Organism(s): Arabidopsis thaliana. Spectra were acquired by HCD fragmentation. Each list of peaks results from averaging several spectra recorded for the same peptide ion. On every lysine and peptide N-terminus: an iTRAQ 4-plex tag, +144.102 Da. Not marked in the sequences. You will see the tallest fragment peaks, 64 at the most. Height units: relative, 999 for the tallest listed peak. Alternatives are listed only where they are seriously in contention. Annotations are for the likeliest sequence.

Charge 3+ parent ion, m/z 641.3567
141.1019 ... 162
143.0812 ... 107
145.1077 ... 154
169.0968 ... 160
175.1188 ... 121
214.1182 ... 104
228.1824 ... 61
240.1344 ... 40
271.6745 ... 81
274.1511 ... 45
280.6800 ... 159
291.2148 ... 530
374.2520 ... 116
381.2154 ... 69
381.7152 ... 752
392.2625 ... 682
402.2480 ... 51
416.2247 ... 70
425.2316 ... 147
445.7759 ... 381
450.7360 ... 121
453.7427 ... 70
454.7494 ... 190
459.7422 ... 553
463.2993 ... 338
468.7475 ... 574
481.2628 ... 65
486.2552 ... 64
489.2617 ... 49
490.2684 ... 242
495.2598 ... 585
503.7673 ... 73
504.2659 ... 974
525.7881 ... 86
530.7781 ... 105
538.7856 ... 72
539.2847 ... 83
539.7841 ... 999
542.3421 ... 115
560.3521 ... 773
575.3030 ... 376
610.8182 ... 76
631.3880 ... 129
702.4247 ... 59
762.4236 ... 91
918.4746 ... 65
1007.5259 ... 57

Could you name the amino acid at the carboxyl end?
The residue is lysine (K).

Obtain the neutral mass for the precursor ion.
1921.048 Da [(m/z − 1.00728) × 3].

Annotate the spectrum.
141.1019 (int. AP-CO) | 143.0812 (int. AA) | 145.1077 (whole tag) | 169.0968 (int. AP) | 214.1182 (int. AAA) | 240.1344 (int. AAP) | 271.6745 (y4-H2O^2+) | 274.1511 (b1) | 280.6800 (y4^2+) | 291.2148 (y1) | 374.2520 (y2-H2O) | 381.7152 (b4^2+) | 392.2625 (y2) | 416.2247 (b5-H2O^2+) | 425.2316 (b5^2+) | 459.7422 (b6-H2O^2+) | 463.2993 (y3) | 468.7475 (b6^2+) | 495.2598 (b7-H2O^2+) | 504.2659 (b7^2+) | 530.7781 (b8-H2O^2+) | 539.7841 (b8^2+) | 542.3421 (y4-H2O) | 560.3521 (y4) | 575.3030 (b9^2+) | 610.8182 (b10^2+) | 631.3880 (y5) | 702.4247 (y6) | 762.4236 (b4) | 918.4746 (b6-H2O) | 1007.5259 (b7)

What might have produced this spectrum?
EKTDSSAAAAAAPATK
Certainty: 99%